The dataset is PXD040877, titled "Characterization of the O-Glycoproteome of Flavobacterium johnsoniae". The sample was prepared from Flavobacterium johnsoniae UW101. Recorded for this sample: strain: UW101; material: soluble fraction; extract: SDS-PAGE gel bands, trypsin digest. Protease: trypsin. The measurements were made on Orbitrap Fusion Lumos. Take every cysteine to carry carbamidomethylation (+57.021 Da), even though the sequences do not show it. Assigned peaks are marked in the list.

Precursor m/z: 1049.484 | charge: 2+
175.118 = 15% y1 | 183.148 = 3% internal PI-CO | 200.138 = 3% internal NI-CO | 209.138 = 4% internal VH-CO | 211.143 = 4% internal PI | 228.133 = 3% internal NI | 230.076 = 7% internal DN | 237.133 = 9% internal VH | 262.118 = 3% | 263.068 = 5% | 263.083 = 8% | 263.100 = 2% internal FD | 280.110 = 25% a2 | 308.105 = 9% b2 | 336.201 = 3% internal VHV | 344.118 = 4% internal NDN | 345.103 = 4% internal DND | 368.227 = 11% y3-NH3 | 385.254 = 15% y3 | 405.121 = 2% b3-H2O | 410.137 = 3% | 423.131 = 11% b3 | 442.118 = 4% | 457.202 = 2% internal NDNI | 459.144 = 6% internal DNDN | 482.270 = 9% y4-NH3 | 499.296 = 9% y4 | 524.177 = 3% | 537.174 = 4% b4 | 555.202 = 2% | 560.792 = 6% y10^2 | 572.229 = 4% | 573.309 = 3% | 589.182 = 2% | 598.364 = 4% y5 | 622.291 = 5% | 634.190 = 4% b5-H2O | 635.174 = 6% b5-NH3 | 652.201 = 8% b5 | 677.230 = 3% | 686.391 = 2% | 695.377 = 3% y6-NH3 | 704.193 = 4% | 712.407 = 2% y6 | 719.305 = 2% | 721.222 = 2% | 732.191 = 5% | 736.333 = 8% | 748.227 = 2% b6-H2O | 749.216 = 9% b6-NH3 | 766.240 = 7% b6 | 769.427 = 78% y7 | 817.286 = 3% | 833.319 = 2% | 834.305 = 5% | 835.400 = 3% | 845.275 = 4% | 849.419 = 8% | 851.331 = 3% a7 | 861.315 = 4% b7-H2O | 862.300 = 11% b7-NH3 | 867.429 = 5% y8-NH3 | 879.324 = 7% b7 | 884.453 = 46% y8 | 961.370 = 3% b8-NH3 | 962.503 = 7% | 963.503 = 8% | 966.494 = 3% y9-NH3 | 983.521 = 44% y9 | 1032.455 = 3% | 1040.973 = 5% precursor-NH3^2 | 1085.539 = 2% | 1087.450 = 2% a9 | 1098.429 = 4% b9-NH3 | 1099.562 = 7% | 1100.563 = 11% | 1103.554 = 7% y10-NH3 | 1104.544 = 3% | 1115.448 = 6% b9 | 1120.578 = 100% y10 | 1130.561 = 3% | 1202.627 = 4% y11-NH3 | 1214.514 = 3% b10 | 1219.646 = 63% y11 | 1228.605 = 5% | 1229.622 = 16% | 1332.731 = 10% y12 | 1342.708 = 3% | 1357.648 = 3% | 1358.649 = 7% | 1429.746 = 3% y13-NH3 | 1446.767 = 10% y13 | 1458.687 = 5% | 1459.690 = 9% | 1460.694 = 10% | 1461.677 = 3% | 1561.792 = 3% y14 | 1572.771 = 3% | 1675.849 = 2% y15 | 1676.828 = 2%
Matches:
#1 CFDNDNIVHVDGNVNPIR (prob. 99%)
Modified residues: only the fixed ones
Molecular formula: C88H136N28O30S
Monoisotopic mass: 2096.9698 Da
Source protein: Ribosome-binding ATPase YchF (ychF, A5FH20)
Position in protein: 104-121
Organism: Flavobacterium johnsoniae
Observed mass: 2096.953 Da
Order taken from the database: C1-F2, P16-I17